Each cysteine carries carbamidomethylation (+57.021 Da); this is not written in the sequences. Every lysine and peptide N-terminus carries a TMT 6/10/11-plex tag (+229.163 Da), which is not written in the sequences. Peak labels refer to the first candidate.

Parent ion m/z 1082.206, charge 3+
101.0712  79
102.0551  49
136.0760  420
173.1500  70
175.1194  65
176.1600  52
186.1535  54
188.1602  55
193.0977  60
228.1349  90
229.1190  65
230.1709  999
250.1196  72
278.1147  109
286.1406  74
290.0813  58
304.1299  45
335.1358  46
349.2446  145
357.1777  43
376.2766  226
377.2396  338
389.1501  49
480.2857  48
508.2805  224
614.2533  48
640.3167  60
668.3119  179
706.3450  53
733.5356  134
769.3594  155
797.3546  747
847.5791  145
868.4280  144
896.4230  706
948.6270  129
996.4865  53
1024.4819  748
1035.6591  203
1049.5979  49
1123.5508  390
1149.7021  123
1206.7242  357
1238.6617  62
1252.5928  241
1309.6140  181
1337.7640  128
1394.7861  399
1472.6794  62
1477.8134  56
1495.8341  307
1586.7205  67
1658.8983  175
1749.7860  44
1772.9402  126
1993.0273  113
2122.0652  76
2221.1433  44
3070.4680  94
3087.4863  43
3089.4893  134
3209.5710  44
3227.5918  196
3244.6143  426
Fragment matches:
376.2766  y1 +K
733.5356  y2 +K
847.5791  y3 +N
948.6270  y4 +T
1035.6591  y5 +S
1149.7021  y6 +N
1206.7242  y7 +G
1337.7640  y8 +M
1394.7861  y9 +G
1495.8341  y10 +T
1658.8983  y11 +Y
1772.9402  y12 +N
1993.0273  y14 +GY
2122.0652  y15 +E
2221.1433  y16 +V
377.2396  b1 +F
508.2805  b2 +M
668.3119  b3 +C
797.3546  b4 +E
896.4230  b5 +V
1024.4819  b6 +Q
1123.5508  b7 +V
1252.5928  b8 +E
1309.6140  b9 +G
1472.6794  b10 +Y
1586.7205  b11 +N
1749.7860  b12 +Y
1477.8134  y10-H2O
349.2446  a1
480.2857  a2
640.3167  a3
769.3594  a4
868.4280  a5
996.4865  a6
3244.6143  prec
228.1349  int(VQ)
229.1190  int(EV)
250.1196  int(YN-CO)
278.1147  int(YN)
286.1406  int(VEG)
290.0813  int(CE)
335.1358  int(GYN)
357.1777  int(EVQ)
389.1501  int(CEV)
101.0712  imm Q
102.0551  imm E
136.0760  imm Y
230.1709  whole tag
Matches:
#1 FMCEVQVEGYNYTGMGNSTNKK: 99%
Mods: only the fixed ones
Calculated mass: 3243.5971 Da
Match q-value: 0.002
Source protein: ATP-dependent RNA helicase A (DHX9, Q08211)
Protein positions: 34-55
Order not shown by the fragments: none

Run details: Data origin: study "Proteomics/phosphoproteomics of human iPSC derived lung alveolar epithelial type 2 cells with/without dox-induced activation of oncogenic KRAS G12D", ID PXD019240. Sample species: Homo sapiens. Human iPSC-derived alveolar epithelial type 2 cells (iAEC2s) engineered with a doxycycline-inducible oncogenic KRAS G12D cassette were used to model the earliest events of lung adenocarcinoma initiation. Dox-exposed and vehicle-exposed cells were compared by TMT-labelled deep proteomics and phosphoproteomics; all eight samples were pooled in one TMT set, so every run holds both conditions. Recorded for this sample: strain: iPSC line with NKX2-1 GFP and SFTPC tdTomato reporters; material: iPSC-derived alveolar epithelial type 2 cells; genotype: doxycycline-inducible KRAS G12D in AAVS1; extract: whole proteome; tmt mix: doxycycline vs vehicle. The protease used was trypsin. Instrument used: Q Exactive HF-X. Fragment peaks have been charge-reduced to 1+ wherever their charge could be determined.